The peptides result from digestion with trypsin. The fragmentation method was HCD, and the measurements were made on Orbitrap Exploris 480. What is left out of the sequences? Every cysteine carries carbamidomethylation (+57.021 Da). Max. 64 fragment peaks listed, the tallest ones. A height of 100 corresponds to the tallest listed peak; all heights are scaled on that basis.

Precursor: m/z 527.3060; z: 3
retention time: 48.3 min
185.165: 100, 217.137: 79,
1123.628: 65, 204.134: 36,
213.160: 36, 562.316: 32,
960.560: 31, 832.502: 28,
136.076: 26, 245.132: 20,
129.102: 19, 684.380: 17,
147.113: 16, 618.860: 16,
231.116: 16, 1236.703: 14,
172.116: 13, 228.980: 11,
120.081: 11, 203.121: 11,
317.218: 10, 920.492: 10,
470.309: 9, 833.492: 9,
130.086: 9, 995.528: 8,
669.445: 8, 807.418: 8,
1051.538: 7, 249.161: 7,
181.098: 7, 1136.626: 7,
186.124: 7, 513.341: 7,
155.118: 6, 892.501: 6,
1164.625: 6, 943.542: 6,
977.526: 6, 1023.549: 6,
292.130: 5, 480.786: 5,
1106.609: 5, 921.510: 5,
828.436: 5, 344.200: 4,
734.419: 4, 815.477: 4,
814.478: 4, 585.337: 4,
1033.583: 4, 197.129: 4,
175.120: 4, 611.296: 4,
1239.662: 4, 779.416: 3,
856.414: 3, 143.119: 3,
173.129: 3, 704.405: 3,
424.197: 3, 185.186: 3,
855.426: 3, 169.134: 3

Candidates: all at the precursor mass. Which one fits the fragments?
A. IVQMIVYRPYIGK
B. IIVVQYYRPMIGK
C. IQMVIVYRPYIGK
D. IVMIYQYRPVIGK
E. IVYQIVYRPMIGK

D, namely IVMIYQYRPVIGK. How many b and y ions match? 6 for A, 3 for B, 4 for C, 16 for D and 5 for E.

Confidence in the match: 99%
Peak assignments: 185.165: a2, 217.137: int(MI-CO), 1123.628: y9, 204.134: y2, 213.160: b2, 562.316: y9++, 960.560: y8, 832.502: y7, 136.076: Y immonium, 245.132: int(MI), 129.102: y1-H2O, 684.380: y11++, 147.113: y1, 618.860: y10++, 231.116: int(VM), 1236.703: y10, 203.121: int(VM-CO), 317.218: y3, 130.086: y1-NH3, 669.445: y6, 1136.626: a9, 186.124: y2-H2O, 513.341: y5, 1164.625: b9, 943.542: y8-NH3, 292.130: int(YQ), 480.786: y8++, 1106.609: y9-NH3, 344.200: b3, 815.477: y7-NH3, 197.129: int(PV), 611.296: int(YQYR), 169.134: int(PV-CO)